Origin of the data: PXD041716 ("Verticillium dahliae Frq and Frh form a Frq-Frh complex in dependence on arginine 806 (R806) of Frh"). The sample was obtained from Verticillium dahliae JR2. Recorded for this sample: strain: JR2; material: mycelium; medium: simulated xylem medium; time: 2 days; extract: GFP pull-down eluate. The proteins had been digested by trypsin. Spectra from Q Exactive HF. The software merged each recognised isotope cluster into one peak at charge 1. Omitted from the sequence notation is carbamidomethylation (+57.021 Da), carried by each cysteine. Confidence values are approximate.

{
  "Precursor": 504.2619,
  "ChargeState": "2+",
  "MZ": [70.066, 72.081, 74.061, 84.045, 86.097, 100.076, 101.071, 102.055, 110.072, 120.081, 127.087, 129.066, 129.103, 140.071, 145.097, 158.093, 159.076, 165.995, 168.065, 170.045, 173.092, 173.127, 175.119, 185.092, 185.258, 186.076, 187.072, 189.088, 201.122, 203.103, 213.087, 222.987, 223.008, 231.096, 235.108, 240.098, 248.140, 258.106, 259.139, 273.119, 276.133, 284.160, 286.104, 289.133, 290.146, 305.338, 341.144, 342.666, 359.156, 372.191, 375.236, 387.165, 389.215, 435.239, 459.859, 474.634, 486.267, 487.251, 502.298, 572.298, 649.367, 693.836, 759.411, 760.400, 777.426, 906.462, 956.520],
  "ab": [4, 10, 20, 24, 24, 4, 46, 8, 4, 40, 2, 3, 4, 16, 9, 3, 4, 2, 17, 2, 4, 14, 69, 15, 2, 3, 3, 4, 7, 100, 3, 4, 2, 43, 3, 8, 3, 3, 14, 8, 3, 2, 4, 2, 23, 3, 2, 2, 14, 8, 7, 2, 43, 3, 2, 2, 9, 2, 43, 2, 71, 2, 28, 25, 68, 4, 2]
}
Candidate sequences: {"TEQFLVDR": 0.99}
Mass error: +0.9 ppm
Bond coverage: 7 of 7
Measured neutral mass: 1006.509 Da
Order taken from the database: none
Ions assigned:
72.081: immonium V
74.061: a1
84.045: immonium E-H2O
86.097: immonium L/I
101.071: immonium Q
102.055: immonium E
120.081: immonium F
158.093: y1-NH3
175.119: y1
203.103: a2
213.087: b2-H2O
231.096: b2
248.140: int(QF-CO)
273.119: y2-NH3
276.133: int(QF)
290.146: y2
341.144: b3-H2O
359.156: b3
372.191: y3-NH3
389.215: y3
502.298: y4
649.367: y5
759.411: y6-H2O
760.400: y6-NH3
777.426: y6
906.462: y7